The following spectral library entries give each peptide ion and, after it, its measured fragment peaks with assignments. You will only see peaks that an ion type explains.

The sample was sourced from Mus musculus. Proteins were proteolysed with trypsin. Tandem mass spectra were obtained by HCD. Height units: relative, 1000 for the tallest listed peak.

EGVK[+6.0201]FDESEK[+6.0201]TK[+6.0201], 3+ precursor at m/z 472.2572
[102.055,308] <a1+>
[120.081,225] <Imm-F>
[135.122,1000] <y1-H2O+>
[136.106,123] <y1-NH3+>
[153.133,148] <y1+>
[169.061,76] <b2-H2O+>
[187.071,85] <b2+>
[254.180,151] <y2+>
[302.689,89] <y5++>
[358.204,158] <y6-H2O++>
[388.295,108] <y3+>
[466.253,129] <prec-H2O+++>
[517.339,83] <y4+>
[549.313,123] <b5-H2O+>
[604.370,208] <y5+>
[664.339,254] <b6-H2O+>
Confidence: 99%